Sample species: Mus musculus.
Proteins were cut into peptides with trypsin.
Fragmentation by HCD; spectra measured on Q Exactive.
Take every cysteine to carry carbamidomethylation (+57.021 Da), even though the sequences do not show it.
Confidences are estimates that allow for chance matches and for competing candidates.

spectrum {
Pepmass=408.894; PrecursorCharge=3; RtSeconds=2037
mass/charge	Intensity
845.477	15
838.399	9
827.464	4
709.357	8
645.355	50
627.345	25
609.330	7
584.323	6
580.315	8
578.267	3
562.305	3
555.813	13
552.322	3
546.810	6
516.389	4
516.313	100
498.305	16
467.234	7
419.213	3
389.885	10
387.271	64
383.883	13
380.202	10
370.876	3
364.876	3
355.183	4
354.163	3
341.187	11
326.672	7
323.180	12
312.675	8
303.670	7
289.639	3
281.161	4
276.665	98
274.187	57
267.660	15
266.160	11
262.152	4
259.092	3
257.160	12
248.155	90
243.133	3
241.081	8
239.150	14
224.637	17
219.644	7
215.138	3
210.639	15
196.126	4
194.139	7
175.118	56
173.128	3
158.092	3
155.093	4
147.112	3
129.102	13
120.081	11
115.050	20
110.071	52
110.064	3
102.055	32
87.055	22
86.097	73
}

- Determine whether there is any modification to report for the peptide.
  Reportable modification: yes; a diglycine remnant of ubiquitin on K2.

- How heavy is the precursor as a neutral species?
  It comes to 1223.660 Da, via (m/z − 1.00728) × 3.

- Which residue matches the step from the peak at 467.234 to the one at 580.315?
  The gap is 113.081, which matches leucine or isoleucine (L/I), residue mass 113.084.

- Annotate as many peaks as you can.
  175.118: y1 +R, 274.187: y2 +V, 387.271: y3 +I, 194.139: y3²⁺, 516.313: y4 +E, 645.355: y5 +E, 323.180: y5²⁺, 845.477: y7 +SI, 380.202: b2 +HK[GG], 467.234: b3 +S, 580.315: b4 +I, 709.357: b5 +E, 355.183: b5²⁺, 838.399: b6 +E, 158.092: y1-NH3, 257.160: y2-NH3, 498.305: y4-H2O, 627.345: y5-H2O, 827.464: y7-H2O, 562.305: b4-H2O, 552.322: a4, 215.138: int. IE-CO, 241.081: int. EE-H2O, 243.133: int. IE, 259.092: int. EE, 86.097: immonium L/I, 102.055: immonium E, 110.071: immonium H

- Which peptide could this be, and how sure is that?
  HK[GG]SIEEIVR [0.99]

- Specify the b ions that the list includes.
  b2, b3, b4, b5 and b6.

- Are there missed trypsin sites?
  No site was missed.